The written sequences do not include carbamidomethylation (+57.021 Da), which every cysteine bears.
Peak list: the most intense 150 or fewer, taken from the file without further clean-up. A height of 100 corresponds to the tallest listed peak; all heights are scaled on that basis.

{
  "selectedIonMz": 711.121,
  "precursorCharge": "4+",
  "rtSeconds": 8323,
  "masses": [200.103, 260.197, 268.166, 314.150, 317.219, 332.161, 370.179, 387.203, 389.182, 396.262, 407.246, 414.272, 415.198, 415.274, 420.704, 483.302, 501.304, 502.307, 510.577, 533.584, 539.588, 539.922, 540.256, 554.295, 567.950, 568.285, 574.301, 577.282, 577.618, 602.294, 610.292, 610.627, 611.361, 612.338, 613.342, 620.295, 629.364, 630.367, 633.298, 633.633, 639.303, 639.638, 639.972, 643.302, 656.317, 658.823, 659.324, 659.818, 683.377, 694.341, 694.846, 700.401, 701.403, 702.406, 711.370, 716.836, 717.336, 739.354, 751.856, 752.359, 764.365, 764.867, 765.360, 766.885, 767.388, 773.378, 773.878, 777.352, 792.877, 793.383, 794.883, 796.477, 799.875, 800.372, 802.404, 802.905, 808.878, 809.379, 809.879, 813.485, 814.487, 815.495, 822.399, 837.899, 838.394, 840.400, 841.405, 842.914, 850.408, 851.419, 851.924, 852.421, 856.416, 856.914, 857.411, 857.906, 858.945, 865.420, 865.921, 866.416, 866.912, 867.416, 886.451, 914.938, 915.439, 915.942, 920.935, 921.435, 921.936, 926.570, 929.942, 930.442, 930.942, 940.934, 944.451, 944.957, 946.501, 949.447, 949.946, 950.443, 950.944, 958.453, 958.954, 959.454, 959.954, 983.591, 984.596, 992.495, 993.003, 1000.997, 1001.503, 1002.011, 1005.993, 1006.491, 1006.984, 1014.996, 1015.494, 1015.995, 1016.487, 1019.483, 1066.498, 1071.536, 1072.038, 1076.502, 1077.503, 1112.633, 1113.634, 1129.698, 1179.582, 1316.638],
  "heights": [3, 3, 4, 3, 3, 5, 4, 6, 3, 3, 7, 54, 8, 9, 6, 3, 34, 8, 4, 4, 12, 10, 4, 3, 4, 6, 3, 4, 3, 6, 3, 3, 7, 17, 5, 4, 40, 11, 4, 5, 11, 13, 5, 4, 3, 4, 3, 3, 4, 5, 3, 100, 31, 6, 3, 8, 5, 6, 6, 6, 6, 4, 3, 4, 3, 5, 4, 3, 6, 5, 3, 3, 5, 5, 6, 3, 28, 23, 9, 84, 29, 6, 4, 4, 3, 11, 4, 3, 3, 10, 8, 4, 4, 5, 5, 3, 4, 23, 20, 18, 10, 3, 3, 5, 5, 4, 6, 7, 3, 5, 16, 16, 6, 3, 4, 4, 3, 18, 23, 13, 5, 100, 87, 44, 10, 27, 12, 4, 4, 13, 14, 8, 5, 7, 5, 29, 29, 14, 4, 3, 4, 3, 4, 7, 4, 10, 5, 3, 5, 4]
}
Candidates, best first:
- SPFGGGVHTPELHADNLEGILAQSPGLK | 99%
Explained intensity: 83%
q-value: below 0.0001
Neutral mass: 2840.455 Da
Residues the ladder does not order: S1-F3, G5-V7, P10-E11, L27-K28
Peak assignments:
200.103 → internal-AQ
260.197 → y2
268.166 → internal-PGL
314.150 → b3-H2O
317.219 → y3
332.161 → b3
370.179 → b8 2+
389.182 → b4
396.262 → y4-H2O
407.246 → y8 2+
414.272 → y4
415.274 → y4 iso1
420.704 → b9 2+
501.304 → y5
502.307 → y5 iso1
539.588 → b16 3+
539.922 → b16 3+ iso1
540.256 → b16 3+ iso2
574.301 → a7
577.282 → b17 3+
577.618 → b17 3+ iso1
602.294 → b7
612.338 → y6-NH3
613.342 → y6-NH3 iso1
620.295 → b18 3+
629.364 → y6
630.367 → y6 iso1
639.303 → b19 3+
639.638 → b19 3+ iso1
639.972 → b19 3+ iso2
658.823 → b13 2+
659.324 → b13 2+ iso1
683.377 → y7-NH3
694.341 → b14 2+
694.846 → b14 2+ iso1
700.401 → y7
701.403 → y7 iso1
702.406 → y7 iso2
739.354 → b8
751.856 → b15 2+
752.359 → b15 2+ iso1
799.875 → b16-H2O 2+
800.372 → b16-H2O 2+ iso1
808.878 → b16 2+
809.379 → b16 2+ iso1
809.879 → b16 2+ iso2
813.485 → y8
814.487 → y8 iso1
815.495 → y8 iso2
822.399 → b9-H2O
840.400 → b9
841.405 → b9 iso1
856.416 → b17-H2O 2+
856.914 → b17-NH3 2+
857.411 → b17-NH3 2+ iso1
857.906 → b17-NH3 2+ iso2
865.420 → b17 2+
865.921 → b17 2+ iso1
866.416 → b17 2+ iso2
866.912 → b17 2+ iso3
920.935 → b18-H2O 2+
921.435 → b18-H2O 2+ iso1
921.936 → b18-H2O 2+ iso2
926.570 → y9
929.942 → b18 2+
930.442 → b18 2+ iso1
930.942 → b18 2+ iso2
949.447 → b19-H2O 2+
949.946 → b19-NH3 2+
950.443 → b19-NH3 2+ iso1
950.944 → b19-NH3 2+ iso2
958.453 → b19 2+
958.954 → b19 2+ iso1
959.454 → b19 2+ iso2
959.954 → b19 2+ iso3
983.591 → y10
984.596 → y10 iso1
1005.993 → b20-H2O 2+
1006.491 → b20-H2O 2+ iso1
1006.984 → b20-H2O 2+ iso2
1014.996 → b20 2+
1015.494 → b20 2+ iso1
1015.995 → b20 2+ iso2
1016.487 → b20 2+ iso3
1066.498 → b11
1071.536 → b21 2+
1072.038 → b21 2+ iso1
1112.633 → y11
1113.634 → y11 iso1
1179.582 → b12
1316.638 → b13

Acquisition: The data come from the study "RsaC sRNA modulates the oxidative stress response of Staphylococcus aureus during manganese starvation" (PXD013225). Organism(s): Staphylococcus aureus. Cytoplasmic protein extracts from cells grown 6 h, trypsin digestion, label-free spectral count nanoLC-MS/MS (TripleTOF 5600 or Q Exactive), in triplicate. Sample conditions: material: cytoplasmic proteins; method: label-free nanoLC-MS/MS. Proteolytic enzyme: trypsin.